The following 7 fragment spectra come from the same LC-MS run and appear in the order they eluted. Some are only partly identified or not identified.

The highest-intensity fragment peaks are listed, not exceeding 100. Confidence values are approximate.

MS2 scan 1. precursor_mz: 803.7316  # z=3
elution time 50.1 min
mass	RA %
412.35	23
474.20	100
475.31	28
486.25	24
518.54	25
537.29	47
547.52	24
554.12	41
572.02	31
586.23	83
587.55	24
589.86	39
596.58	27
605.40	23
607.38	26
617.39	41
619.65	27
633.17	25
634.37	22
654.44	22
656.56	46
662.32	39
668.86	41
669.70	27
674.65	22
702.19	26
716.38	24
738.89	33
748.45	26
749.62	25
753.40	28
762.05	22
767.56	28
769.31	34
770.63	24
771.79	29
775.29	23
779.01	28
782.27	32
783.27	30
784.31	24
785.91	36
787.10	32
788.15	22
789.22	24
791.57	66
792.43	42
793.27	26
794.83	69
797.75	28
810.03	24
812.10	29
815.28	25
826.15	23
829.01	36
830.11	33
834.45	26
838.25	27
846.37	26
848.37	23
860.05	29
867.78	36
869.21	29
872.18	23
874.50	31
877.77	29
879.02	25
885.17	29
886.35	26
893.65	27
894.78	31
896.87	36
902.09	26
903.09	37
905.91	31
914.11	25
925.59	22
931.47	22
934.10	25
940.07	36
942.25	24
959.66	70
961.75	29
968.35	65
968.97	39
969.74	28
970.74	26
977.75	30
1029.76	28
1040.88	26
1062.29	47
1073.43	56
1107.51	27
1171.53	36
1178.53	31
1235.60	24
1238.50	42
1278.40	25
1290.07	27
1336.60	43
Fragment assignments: y4 (474.20), y6 +GM (662.32), y10 (1073.43), y17++ (829.01), y19++ +P[Oxidation]G (914.11), y23++ (1062.29), b4 (486.25), b7 +PP[Oxidation]G (753.40), b11 (1107.51), b12 +A (1178.53), b12++ (589.86), b13 +G (1235.60), b14 +T (1336.60), b14++ (668.86), b18++ (874.50), b19++ +G (903.09), b20++ +M (968.35), b8-H2O or y18-H2O++ (848.37), parent-H2O+++ (797.75), y4 isotope (475.31)
Putative peptide: [TMT6plex]-GAAGPP[Oxidation]GP[Oxidation]P[Oxidation]GAAGTP[Oxidation]GLQGMP[Oxidation]GER (0.25); alternatively [TMT6plex]-GAAGP[Oxidation]P[Oxidation]GPP[Oxidation]GAAGTP[Oxidation]GLQGMP[Oxidation]GER (0.10)
The fragments leave the site open.

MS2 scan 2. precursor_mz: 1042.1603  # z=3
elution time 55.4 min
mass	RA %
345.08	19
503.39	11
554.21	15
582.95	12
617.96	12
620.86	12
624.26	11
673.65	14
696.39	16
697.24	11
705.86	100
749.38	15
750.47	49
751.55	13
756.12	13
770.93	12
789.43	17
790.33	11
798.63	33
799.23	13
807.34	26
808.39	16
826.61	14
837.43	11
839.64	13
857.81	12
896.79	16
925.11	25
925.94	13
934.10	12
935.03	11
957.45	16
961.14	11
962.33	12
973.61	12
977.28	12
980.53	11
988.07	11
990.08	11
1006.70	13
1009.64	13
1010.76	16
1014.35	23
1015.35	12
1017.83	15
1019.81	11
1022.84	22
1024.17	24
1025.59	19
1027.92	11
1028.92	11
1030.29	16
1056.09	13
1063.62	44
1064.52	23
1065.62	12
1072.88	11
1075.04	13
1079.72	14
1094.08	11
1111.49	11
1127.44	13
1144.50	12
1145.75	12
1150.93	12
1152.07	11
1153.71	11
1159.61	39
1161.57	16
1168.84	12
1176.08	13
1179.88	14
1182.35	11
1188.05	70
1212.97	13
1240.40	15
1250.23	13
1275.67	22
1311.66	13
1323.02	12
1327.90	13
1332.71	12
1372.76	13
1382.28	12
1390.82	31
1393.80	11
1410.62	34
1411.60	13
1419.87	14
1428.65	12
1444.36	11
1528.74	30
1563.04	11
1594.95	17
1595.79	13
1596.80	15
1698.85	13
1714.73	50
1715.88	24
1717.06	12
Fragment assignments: y3 +P[Oxidation]GR (345.08), y5 +GT (503.39), y10 (957.45), y11 +G (1014.35), y13 +PE (1240.40), y13++ (620.86), y15 +P[Oxidation]G (1410.62), y15++ (705.86), y17 +GE (1596.80), y17++ (798.63), y19++ +PV (896.79), y25++ (1159.61), y26++ +G (1188.05), y31++ (1419.87), b4 (554.21), b6 +PV (750.47), b7 +G (807.34), b11 (1161.57), b12 +N (1275.67), b13 +G (1332.71), b15 +PV (1528.74), b17 +GE (1714.73), b17++ (857.81), b21++ (1056.09), b24++ +GPA (1168.84), b27++ +GND (1311.66), b29++ +GT (1390.82), b19-H2O++ (934.10), y8 or b7-H2O (789.43), b6 isotope (751.55), b7 isotope (808.39), y11 isotope (1015.35), y15 isotope (1411.60), b17 isotope (1715.88)
Putative peptide: [TMT6plex]-GPP[Oxidation]GPVGP[Oxidation]PGSNGPVGEP[Oxidation]GPEGPAGNDGTP[Oxidation]GR (0.50); alternatively [TMT6plex]-GPPGP[Oxidation]VGPP[Oxidation]GSNGPVGEP[Oxidation]GPEGPAGNDGTP[Oxidation]GR (0.20)
The fragments leave the site open.

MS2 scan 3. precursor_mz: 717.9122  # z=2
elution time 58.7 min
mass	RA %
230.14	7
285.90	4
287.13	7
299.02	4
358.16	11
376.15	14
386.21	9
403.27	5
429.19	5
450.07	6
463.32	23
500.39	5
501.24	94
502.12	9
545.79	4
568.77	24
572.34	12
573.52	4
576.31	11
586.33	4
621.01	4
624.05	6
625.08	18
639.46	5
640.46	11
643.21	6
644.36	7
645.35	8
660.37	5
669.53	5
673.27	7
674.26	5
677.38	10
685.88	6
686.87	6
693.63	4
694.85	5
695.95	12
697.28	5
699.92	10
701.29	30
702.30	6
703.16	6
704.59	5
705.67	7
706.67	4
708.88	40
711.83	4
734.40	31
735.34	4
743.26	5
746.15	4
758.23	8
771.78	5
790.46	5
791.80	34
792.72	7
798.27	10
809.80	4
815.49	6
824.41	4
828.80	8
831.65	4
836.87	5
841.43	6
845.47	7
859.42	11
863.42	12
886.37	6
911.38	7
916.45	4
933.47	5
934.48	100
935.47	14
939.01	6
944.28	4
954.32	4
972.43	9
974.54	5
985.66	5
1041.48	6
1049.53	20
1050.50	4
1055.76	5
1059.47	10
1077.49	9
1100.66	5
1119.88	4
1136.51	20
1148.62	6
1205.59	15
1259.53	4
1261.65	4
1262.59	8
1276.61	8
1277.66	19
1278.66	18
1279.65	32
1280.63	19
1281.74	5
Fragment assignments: y1 +K[TMT6plex] (376.15), y2 +S (463.32), y3 +L (576.31), y4 +T (677.38), y5 +G (734.40), y6 +Q[Deamidated] (863.42), y7 +A (934.48), y8 +D (1049.53), y9 +V (1148.62), b1 +[TMT6plex]-G (287.13), b2 +V (386.21), b3 +D (501.24), b4 +A (572.34), b5 +Q[Deamidated] (701.29), b7 +GT (859.42), b8 +L (972.43), b9 +S (1059.47), y4-NH3 (660.37), y6-H2O (845.47), y7-H2O (916.45), b7-H2O (841.43), b9-H2O (1041.48), a2 or y1-H2O (358.16), parent-H2O++ (708.88), b3 isotope (502.12), b4 isotope (573.52), b5 isotope (702.30), y5 isotope (735.34), y7 isotope (935.47), y8 isotope (1050.50)
Putative peptide: [TMT6plex]-GVDAQ[Deamidated]GTLSK[TMT6plex] (0.99)

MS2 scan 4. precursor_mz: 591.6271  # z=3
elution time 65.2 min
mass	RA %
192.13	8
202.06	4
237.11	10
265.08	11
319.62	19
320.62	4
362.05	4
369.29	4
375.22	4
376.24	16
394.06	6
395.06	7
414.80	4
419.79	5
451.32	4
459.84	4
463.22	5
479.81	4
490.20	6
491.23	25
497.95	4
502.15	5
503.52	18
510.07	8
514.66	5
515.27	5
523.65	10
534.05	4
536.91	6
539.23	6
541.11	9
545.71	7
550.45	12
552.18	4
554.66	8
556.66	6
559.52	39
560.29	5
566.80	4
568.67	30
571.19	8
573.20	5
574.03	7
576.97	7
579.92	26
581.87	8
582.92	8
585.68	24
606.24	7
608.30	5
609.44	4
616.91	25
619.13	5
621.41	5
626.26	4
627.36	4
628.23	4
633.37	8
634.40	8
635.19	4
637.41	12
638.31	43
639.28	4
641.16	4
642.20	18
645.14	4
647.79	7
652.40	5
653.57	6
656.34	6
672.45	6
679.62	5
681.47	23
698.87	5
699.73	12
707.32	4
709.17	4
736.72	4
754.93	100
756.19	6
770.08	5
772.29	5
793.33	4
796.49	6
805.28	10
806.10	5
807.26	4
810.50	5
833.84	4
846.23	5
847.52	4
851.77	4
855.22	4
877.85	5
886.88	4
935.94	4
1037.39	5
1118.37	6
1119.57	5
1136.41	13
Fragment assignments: y1 +K[TMT6plex] (376.24), y2 +Y (539.23), y3 +I (652.40), y6++ +QEH (523.65), y7++ +A (559.52), y8++ +D (616.91), y9++ +E (681.47), y10++ +F (754.93), y10+++ (503.52), y11++ +T (805.28), b2 +YT (265.08), b4 +FE (541.11), b5 +D (656.34), b7 +AQ (855.22), b11++ (699.73), y3-H2O (634.40), y7-H2O++ (550.45), b5-H2O (638.31), a2 (237.11), parent-H2O+++ (585.68), b5-H2O isotope (639.28)
Putative peptide: YTFEDAQEHIYK[TMT6plex] (0.99)

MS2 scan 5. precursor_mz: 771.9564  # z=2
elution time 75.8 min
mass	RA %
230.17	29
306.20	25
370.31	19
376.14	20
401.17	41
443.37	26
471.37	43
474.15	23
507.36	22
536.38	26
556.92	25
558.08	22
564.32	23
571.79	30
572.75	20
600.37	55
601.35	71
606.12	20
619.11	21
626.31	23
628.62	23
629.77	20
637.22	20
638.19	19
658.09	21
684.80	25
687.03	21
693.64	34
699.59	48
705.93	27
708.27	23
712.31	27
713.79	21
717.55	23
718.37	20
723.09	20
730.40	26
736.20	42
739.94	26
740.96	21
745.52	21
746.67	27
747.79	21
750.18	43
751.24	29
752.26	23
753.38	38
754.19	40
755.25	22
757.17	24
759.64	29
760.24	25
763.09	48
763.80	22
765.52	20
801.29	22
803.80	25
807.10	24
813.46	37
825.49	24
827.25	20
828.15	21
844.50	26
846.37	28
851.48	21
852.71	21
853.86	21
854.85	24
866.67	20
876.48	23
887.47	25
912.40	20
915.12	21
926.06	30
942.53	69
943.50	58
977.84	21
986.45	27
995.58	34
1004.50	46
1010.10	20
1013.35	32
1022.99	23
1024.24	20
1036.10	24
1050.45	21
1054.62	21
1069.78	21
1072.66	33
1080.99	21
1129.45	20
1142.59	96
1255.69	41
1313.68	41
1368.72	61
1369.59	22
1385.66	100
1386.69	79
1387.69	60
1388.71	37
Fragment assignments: y3 +LLR (401.17), y5 +AE (601.35), y6 +E (730.40), y7 +N (844.50), y8 +V (943.50), y9 +E (1072.66), b2 +K[TMT6plex]L (471.37), b3 +E (600.37), b5 +VN (813.46), b6 +E (942.53), b8 +AE (1142.59), b9 +L (1255.69), b10 +L (1368.72), b7-H2O (995.58), a2 (443.37), parent-H2O++ (763.09), b10 isotope (1369.59)
Putative peptide: K[TMT6plex]LEVNEAELLR (0.95)

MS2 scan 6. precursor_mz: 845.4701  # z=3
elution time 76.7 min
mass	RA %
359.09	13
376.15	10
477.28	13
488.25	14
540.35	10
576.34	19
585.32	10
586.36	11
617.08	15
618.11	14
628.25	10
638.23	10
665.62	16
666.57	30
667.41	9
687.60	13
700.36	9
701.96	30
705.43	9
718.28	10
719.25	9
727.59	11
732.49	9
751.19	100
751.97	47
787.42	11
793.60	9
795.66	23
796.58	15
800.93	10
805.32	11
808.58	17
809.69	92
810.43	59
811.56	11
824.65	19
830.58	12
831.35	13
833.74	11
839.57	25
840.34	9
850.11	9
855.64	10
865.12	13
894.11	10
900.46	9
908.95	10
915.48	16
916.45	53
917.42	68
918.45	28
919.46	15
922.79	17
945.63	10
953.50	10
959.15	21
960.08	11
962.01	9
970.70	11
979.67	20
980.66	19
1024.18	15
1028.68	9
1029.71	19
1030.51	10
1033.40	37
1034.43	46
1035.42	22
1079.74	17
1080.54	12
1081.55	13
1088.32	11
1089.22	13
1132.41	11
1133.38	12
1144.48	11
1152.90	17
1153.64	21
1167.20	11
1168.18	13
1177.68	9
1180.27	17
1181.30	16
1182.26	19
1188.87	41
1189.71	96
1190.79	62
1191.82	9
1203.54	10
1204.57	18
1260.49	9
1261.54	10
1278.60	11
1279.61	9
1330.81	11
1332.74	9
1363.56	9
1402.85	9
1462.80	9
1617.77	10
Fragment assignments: y1 +K[TMT6plex] (376.15), y2 +T (477.28), y3 +V (576.34), y4 +E (705.43), y6 +PN (916.45), y8 +GK[TMT6plex] (1330.81), y10++ +VA (751.19), y11++ +D (808.58), y12++ +I (865.12), y14++ +TS (959.15), y16++ +EE (1088.32), b1 +[TMT6plex]-E (359.09), b2 +E (488.25), b4 +ET (718.28), b5 +S (805.32), b7 +ID (1033.40), b8 +V (1132.41), b9 +A (1203.54), b10 +G (1260.49), b11 +K[TMT6plex] (1617.77), b11++ (809.69), b14++ +PNE (979.67), b4-H2O (700.36)
Putative peptide: [TMT6plex]-EEETSIDVAGK[TMT6plex]PNEVTK[TMT6plex] with an M+1 precursor (0.55); alternatively [TMT6plex]-EEETSIDVAGK[TMT6plex]PN[Deamidated]EVTK[TMT6plex] (0.35)
The 1 Da shift has two readings: isotope or deamidation.

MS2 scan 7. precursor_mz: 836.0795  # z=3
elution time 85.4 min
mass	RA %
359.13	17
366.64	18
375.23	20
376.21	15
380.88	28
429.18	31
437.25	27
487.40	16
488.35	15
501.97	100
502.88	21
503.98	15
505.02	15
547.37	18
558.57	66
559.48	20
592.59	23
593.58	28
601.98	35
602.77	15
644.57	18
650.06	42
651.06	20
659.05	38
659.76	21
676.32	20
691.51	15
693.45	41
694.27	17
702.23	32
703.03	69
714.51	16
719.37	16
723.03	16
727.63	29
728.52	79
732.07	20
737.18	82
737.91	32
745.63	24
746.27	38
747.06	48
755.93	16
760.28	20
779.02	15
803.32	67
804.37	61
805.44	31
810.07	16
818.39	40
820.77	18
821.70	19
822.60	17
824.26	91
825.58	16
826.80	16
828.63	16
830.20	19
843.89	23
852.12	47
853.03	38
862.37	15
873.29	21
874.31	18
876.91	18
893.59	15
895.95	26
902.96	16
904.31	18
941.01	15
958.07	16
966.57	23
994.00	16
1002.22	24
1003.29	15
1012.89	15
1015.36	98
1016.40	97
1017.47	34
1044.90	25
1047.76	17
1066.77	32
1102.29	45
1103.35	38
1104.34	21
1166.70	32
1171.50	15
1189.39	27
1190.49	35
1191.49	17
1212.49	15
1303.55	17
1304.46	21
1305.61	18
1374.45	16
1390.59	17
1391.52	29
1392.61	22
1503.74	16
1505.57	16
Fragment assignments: y3 +AER (375.23), y7 (803.32), y9 +PD (1015.36), y10 +S (1102.29), y11 +S (1189.39), y12 +N (1303.55), y13 +S (1390.59), y14 +L (1503.74), b2 +[TMT6plex]-QA (429.18), b5 +PPH (760.28), b5++ (380.88), b6++ +I (437.25), b7++ +E (501.97), b8++ +L (558.57), b9++ +S (601.98), b10++ +N (659.05), b11++ +S (702.23), b12++ +S (746.27), b14++ +PD (852.12), y16++ or b6 (873.29), y10 isotope (1103.35)
Putative peptide: [TMT6plex]-QAPPHIELSNSSPDPMAEAER with an M+1 precursor (0.80); alternatively [TMT6plex]-QAPPHIELSN[Deamidated]SSPDPMAEAER (0.05)
The 1 Da shift has two readings: isotope or deamidation.

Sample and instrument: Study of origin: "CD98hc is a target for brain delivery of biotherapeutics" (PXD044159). Organism(s): Homo sapiens. enzyme=trypsin. Measured on Orbitrap Fusion (CID). Fragment masses are of low resolution, good to about 0.5 m/z.